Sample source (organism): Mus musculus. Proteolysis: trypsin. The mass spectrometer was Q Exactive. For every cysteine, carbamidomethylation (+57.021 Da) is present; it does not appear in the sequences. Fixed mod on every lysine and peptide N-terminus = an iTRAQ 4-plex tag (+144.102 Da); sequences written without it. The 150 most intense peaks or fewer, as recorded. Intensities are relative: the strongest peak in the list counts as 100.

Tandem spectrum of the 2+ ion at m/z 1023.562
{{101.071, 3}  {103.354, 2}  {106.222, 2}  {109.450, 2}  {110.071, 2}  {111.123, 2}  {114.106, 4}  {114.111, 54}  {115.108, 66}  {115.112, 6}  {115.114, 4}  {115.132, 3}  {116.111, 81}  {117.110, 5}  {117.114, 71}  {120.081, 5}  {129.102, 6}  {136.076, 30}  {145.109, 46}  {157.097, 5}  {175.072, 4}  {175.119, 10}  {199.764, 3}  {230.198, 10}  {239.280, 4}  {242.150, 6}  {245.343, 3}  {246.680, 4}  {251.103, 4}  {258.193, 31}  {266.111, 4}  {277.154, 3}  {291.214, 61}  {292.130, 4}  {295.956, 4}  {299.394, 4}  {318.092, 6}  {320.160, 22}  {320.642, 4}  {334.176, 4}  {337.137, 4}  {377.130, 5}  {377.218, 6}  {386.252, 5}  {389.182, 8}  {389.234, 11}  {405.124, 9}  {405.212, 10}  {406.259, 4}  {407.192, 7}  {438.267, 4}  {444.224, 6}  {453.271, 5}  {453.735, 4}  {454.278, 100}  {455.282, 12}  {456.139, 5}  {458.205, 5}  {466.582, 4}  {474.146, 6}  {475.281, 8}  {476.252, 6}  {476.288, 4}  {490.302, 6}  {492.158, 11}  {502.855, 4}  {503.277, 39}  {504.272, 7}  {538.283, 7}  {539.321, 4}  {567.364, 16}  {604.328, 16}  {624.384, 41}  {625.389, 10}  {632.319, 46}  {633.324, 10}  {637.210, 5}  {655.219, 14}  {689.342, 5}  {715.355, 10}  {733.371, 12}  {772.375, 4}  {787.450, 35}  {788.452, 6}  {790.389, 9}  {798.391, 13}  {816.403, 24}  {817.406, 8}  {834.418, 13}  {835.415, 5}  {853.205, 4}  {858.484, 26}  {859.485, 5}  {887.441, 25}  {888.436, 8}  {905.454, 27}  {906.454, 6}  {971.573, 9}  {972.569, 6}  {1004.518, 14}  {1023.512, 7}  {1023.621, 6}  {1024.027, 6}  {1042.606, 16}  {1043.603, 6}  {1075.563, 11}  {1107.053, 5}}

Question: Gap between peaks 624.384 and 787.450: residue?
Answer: Delta = 163.066; match: tyrosine (Y) (residue mass 163.063).

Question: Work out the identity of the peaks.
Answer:
ion	m/z
y1	291.214
y2	454.278
y3	567.364
y4	624.384
y5	787.450
y6	858.484
y7	971.573
y8	1042.606
b1	258.193
b2	389.234
b3	503.277
b4	632.319
b5	733.371
b6	834.418
b7	905.454
b8	1004.518
b9	1075.563
b5-H2O	715.355
b6-H2O	816.403
b7-H2O	887.441
a1	230.198
a3	475.281
a4	604.328
internal-AVA	242.150
internal-IY	277.154
internal-AYG	292.130
internal-YGI	334.176
internal-LAYG	405.212
Imm-Y	136.076
cleaved tag	145.109
reporter ion	114.106
reporter ion	114.111
reporter ion	115.108
reporter ion	115.112
reporter ion	115.114
reporter ion	116.111
reporter ion	117.110
reporter ion	117.114
y2 13C	455.282
a3 13C	476.288
y4 13C	625.389
b4 13C	633.324
y5 13C	788.452
b6-H2O 13C	817.406
b6 13C	835.415
y6 13C	859.485
b7 13C	906.454
y7 13C	972.569
y8 13C	1043.603

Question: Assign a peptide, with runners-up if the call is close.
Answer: LMNETTAVALAYGIYK
Confidence in the match: 99%
Alternatives: none

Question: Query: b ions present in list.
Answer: b1, b2, b3, b4, b5, b6, b7, b8 and b9.